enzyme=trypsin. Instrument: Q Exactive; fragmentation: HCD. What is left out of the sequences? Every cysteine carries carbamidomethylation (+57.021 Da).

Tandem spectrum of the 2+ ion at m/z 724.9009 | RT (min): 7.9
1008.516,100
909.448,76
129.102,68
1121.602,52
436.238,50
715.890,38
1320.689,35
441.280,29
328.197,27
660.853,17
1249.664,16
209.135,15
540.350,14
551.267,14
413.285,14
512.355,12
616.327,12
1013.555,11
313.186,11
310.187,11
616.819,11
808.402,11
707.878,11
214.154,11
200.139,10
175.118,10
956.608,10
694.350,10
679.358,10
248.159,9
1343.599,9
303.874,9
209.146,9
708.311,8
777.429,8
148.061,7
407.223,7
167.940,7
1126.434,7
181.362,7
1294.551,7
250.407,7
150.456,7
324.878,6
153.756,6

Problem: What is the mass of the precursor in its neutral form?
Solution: 1447.787 Da, the result of (m/z minus 1.00728) times 2.

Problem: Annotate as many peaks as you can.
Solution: {"129.102": "y1-H2O", "200.139": "b2", "248.159": "y2", "310.187": "b3-H2O", "313.186": "int. AQI", "328.197": "b3", "413.285": "a4", "436.238": "y4", "441.280": "b4", "512.355": "a5", "540.350": "b5", "551.267": "y5", "616.327": "y11-H2O++", "616.819": "y11-NH3++", "660.853": "y12++", "679.358": "y6", "715.890": "prec-H2O++", "808.402": "y7", "909.448": "y8", "1008.516": "y9", "1013.555": "b9", "1121.602": "y10", "1249.664": "y11", "1320.689": "y12"}

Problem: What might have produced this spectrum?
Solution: KAQIVTEKN(deam)TSTK
Posterior probability: 99%
Competing matches: nothing close

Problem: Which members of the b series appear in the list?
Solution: b2, b3, b4, b5 and b9.

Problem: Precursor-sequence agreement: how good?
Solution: Against the calculated m/z of 724.9014, the error is -0.7 ppm.